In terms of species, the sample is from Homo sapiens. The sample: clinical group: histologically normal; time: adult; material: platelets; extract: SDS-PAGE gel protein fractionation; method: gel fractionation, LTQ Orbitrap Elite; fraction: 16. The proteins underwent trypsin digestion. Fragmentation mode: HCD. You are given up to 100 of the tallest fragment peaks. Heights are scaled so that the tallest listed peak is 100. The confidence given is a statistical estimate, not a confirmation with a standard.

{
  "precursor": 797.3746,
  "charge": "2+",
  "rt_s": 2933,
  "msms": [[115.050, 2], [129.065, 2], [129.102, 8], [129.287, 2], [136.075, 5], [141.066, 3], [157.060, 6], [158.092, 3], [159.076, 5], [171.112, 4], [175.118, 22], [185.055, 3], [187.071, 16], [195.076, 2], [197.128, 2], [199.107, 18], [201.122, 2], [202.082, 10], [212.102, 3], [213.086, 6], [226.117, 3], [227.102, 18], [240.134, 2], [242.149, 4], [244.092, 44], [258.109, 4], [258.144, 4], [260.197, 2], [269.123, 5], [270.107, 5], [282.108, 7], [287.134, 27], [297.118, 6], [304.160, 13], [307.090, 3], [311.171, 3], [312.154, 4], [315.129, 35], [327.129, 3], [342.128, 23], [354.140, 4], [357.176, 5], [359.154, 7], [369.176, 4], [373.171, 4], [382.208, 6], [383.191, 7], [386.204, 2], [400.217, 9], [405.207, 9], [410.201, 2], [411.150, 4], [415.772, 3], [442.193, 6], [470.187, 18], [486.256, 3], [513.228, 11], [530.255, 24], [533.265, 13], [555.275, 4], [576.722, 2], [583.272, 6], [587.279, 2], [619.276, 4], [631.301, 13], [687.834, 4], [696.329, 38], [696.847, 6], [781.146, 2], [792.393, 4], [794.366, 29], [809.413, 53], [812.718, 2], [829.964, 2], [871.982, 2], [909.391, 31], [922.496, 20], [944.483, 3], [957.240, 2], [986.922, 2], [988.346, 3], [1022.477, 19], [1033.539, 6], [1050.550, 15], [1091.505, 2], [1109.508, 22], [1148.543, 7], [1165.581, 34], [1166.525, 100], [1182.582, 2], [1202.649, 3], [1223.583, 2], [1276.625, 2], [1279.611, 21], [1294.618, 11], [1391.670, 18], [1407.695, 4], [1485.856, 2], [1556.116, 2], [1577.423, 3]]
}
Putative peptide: SN[Deamidated]PEDQILYQTER (confidence 95%)
Modified residues: deamidation on N2 | Molecular formula: C67H104N18O27 | Theoretical neutral mass: 1592.7318 Da | Mass error: +1.8 ppm | Share of listed intensity explained: 37% | Protein match: Malectin (MLEC, Q14165) | Precursor neutral mass: 1592.735 Da | Order not shown by the fragments: S1-N2
Ion assignments: 809.413 (y6), 696.329 (y5), 1165.581 (y9), 287.134 (y2-NH3), 342.128 (internal N[Deamidated]PE), 175.118 (y1), 922.496 (y7), 470.187 (internal PEDQ), 1391.670 (y11), 1050.550 (y8), 304.160 (y2), 533.265 (y4), 1294.618 (y10), 405.207 (y3), 359.154 (internal QTE), 282.108 (b3-H2O), 1148.543 (y9-NH3), 583.272 (internal PEDQI), 136.075 (Y immonium), 357.176 (internal DQI), 687.834 (y11-NH3++), 411.150 (b4-H2O), 792.393 (y6-NH3), 185.055 (b2-H2O), 158.092 (y1-NH3)
Probably mixed in: GEGAIGSLDYTPEER [z=2] - 187.071 (b2), 244.092 (b3), 315.129 (b4), 530.255 (y4), 631.301 (y5), 794.366 (y6), 909.391 (y7), 1022.477 (y8), 1109.508 (y9), 1166.525 (y10), 1279.611 (y11)